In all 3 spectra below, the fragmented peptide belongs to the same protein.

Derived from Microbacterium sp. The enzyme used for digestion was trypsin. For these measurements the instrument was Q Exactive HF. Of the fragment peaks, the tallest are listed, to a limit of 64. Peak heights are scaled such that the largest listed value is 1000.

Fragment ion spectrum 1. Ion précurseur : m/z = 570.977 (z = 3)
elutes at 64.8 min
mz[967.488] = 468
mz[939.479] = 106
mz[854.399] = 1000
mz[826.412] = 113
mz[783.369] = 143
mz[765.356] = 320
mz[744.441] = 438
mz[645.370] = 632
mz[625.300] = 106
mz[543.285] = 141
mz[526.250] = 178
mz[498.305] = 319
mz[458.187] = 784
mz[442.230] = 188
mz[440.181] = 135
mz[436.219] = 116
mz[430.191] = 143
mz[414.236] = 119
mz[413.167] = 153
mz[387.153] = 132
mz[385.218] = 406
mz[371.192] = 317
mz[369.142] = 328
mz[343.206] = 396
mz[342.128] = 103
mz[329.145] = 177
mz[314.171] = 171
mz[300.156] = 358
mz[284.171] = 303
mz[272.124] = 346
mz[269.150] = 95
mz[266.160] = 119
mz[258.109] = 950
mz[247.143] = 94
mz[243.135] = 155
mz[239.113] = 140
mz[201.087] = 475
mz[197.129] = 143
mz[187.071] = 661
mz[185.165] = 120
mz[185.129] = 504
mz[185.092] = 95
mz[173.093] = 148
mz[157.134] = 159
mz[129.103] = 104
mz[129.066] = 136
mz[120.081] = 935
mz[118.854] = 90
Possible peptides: {"(-17.03)-QLRDEGTAIVFITHK": 0.99}
Peak labels:
mz[967.488] = 468 [b_9]
mz[939.479] = 106 [?]
mz[854.399] = 1000 [b_8]
mz[826.412] = 113 [a_8]
mz[783.369] = 143 [b_7]
mz[765.356] = 320 [b_7-H2O]
mz[744.441] = 438 [y_6]
mz[645.370] = 632 [y_5]
mz[625.300] = 106 [b_5]
mz[543.285] = 141 [?]
mz[526.250] = 178 [?]
mz[498.305] = 319 [y_4]
mz[458.187] = 784 [?]
mz[442.230] = 188 [?]
mz[440.181] = 135 [?]
mz[436.219] = 116 [?]
mz[430.191] = 143 [?]
mz[414.236] = 119 [?]
mz[413.167] = 153 [?]
mz[387.153] = 132 [?]
mz[385.218] = 406 [y_3]
mz[371.192] = 317 [?]
mz[369.142] = 328 [?]
mz[343.206] = 396 [?]
mz[342.128] = 103 [?]
mz[329.145] = 177 [?]
mz[314.171] = 171 [?]
mz[300.156] = 358 [?]
mz[284.171] = 303 [y_2]
mz[272.124] = 346 [?]
mz[269.150] = 95 [?]
mz[266.160] = 119 [y_2-H2O]
mz[258.109] = 950 [?]
mz[247.143] = 94 [?]
mz[243.135] = 155 [?]
mz[239.113] = 140 [?]
mz[201.087] = 475 [?]
mz[197.129] = 143 [a_2]
mz[187.071] = 661 [?]
mz[185.165] = 120 [?]
mz[185.129] = 504 [?]
mz[185.092] = 95 [?]
mz[173.093] = 148 [?]
mz[157.134] = 159 [?]
mz[129.103] = 104 [y_1-H2O]
mz[129.066] = 136 [?]
mz[120.081] = 935 [F immonium]
mz[118.854] = 90 [?]

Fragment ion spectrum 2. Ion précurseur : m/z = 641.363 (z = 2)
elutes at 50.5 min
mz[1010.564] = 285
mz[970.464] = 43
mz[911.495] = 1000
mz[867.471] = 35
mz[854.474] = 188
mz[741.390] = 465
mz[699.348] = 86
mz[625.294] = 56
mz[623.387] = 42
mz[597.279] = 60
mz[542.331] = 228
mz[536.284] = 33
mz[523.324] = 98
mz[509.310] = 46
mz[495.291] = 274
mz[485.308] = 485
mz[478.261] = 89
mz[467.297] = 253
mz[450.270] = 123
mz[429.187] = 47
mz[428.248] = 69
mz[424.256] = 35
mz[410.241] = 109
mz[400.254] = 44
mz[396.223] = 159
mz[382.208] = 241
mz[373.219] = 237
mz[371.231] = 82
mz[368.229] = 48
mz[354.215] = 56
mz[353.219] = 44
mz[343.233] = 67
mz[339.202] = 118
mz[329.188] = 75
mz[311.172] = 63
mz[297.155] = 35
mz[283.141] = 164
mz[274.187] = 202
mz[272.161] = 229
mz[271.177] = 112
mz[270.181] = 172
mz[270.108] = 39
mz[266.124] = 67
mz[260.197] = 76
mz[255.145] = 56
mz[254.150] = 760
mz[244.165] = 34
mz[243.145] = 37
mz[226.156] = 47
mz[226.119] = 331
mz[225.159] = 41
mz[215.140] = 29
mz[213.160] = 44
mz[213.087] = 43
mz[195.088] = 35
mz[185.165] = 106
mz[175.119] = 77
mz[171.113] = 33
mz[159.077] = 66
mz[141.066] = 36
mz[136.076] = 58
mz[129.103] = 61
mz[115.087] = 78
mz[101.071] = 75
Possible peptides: {"GTIVGIVPGDTPR": 0.99}
Peak labels:
mz[1010.564] = 285 [?]
mz[970.464] = 43 [?]
mz[911.495] = 1000 [y_9]
mz[867.471] = 35 [?]
mz[854.474] = 188 [y_8]
mz[741.390] = 465 [y_7]
mz[699.348] = 86 [?]
mz[625.294] = 56 [y_6-NH3]
mz[623.387] = 42 [?]
mz[597.279] = 60 [?]
mz[542.331] = 228 [?]
mz[536.284] = 33 [?]
mz[523.324] = 98 [b_6-H2O]
mz[509.310] = 46 [?]
mz[495.291] = 274 [?]
mz[485.308] = 485 [?]
mz[478.261] = 89 [?]
mz[467.297] = 253 [?]
mz[450.270] = 123 [?]
mz[429.187] = 47 [?]
mz[428.248] = 69 [b_5]
mz[424.256] = 35 [?]
mz[410.241] = 109 [b_5-H2O]
mz[400.254] = 44 [a_5]
mz[396.223] = 159 [?]
mz[382.208] = 241 [?]
mz[373.219] = 237 [y_3]
mz[371.231] = 82 [b_4]
mz[368.229] = 48 [?]
mz[354.215] = 56 [?]
mz[353.219] = 44 [b_4-H2O]
mz[343.233] = 67 [a_4]
mz[339.202] = 118 [?]
mz[329.188] = 75 [?]
mz[311.172] = 63 [?]
mz[297.155] = 35 [?]
mz[283.141] = 164 [?]
mz[274.187] = 202 [?]
mz[272.161] = 229 [b_3]
mz[271.177] = 112 [?]
mz[270.181] = 172 [int. IVG]
mz[270.108] = 39 [int. PGD]
mz[266.124] = 67 [?]
mz[260.197] = 76 [?]
mz[255.145] = 56 [y_2-NH3]
mz[254.150] = 760 [b_3-H2O]
mz[244.165] = 34 [a_3]
mz[243.145] = 37 [?]
mz[226.156] = 47 [?]
mz[226.119] = 331 [?]
mz[225.159] = 41 [?]
mz[215.140] = 29 [int. TI]
mz[213.160] = 44 [int. IV]
mz[213.087] = 43 [?]
mz[195.088] = 35 [?]
mz[185.165] = 106 [int. IV-CO]
mz[175.119] = 77 [y_1]
mz[171.113] = 33 [int. GI]
mz[159.077] = 66 [b_2]
mz[141.066] = 36 [b_2-H2O]
mz[136.076] = 58 [?]
mz[129.103] = 61 [?]
mz[115.087] = 78 [?]
mz[101.071] = 75 [?]

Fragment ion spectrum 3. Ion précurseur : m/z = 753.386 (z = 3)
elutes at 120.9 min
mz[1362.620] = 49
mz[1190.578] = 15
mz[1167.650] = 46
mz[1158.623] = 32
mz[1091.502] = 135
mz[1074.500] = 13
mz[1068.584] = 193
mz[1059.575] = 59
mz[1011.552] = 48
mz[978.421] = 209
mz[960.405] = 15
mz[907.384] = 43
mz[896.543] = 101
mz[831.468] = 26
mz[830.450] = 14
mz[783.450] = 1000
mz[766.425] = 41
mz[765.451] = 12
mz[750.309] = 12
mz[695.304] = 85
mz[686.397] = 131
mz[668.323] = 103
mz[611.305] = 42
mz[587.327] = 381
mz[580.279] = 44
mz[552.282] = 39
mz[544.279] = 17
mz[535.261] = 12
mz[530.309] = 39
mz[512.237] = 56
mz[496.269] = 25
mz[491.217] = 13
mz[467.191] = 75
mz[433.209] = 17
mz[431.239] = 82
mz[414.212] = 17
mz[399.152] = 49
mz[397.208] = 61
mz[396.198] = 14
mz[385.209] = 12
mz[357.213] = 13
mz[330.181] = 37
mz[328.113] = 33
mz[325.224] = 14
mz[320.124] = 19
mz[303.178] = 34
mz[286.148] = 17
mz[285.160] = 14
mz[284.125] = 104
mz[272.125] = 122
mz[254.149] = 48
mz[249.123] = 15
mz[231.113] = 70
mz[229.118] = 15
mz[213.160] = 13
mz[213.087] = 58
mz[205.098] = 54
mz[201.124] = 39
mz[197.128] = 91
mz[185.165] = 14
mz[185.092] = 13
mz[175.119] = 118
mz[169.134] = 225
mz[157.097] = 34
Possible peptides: {"FGFDIDPDALVGDLPVGVQQR": 0.98}
Peak labels:
mz[1362.620] = 49 [b_13]
mz[1190.578] = 15 [b_11]
mz[1167.650] = 46 [y_11]
mz[1158.623] = 32 [?]
mz[1091.502] = 135 [b_10]
mz[1074.500] = 13 [?]
mz[1068.584] = 193 [y_10]
mz[1059.575] = 59 [?]
mz[1011.552] = 48 [y_9]
mz[978.421] = 209 [b_9]
mz[960.405] = 15 [b_9-H2O]
mz[907.384] = 43 [b_8]
mz[896.543] = 101 [y_8]
mz[831.468] = 26 [?]
mz[830.450] = 14 [?]
mz[783.450] = 1000 [y_7]
mz[766.425] = 41 [y_7-NH3]
mz[765.451] = 12 [?]
mz[750.309] = 12 [?]
mz[695.304] = 85 [b_6]
mz[686.397] = 131 [y_6]
mz[668.323] = 103 [?]
mz[611.305] = 42 [?]
mz[587.327] = 381 [y_5]
mz[580.279] = 44 [b_5]
mz[552.282] = 39 [a_5]
mz[544.279] = 17 [?]
mz[535.261] = 12 [?]
mz[530.309] = 39 [y_4]
mz[512.237] = 56 [?]
mz[496.269] = 25 [?]
mz[491.217] = 13 [int. FDID]
mz[467.191] = 75 [b_4]
mz[433.209] = 17 [int. GFDI]
mz[431.239] = 82 [y_3]
mz[414.212] = 17 [y_3-NH3]
mz[399.152] = 49 [int. DPDA]
mz[397.208] = 61 [int. PDAL]
mz[396.198] = 14 [?]
mz[385.209] = 12 [int. LVGD]
mz[357.213] = 13 [?]
mz[330.181] = 37 [?]
mz[328.113] = 33 [int. DPD]
mz[325.224] = 14 [?]
mz[320.124] = 19 [int. GFD]
mz[303.178] = 34 [y_2]
mz[286.148] = 17 [y_2-NH3]
mz[285.160] = 14 [?]
mz[284.125] = 104 [int. PDA]
mz[272.125] = 122 [int. VGD]
mz[254.149] = 48 [int. PVG]
mz[249.123] = 15 [?]
mz[231.113] = 70 [?]
mz[229.118] = 15 [int. DI]
mz[213.160] = 13 [int. LV]
mz[213.087] = 58 [int. DP]
mz[205.098] = 54 [b_2]
mz[201.124] = 39 [int. DI-CO]
mz[197.128] = 91 [int. PV]
mz[185.165] = 14 [int. LV-CO]
mz[185.092] = 13 [int. DP-CO]
mz[175.119] = 118 [y_1]
mz[169.134] = 225 [int. PV-CO]
mz[157.097] = 34 [int. VG]

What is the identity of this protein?
ABC transporter ATP-binding protein (NMQ05_06235, A0ACD4B9D9, Microbacterium maritypicum).

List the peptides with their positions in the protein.
FGFDIDPDALVGDLPVGVQQR (127-147), QLRDEGTAIVFITHK (184-198), GTIVGIVPGDTPR (475-487).

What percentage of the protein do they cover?
Covered residues: 49/504 (10%).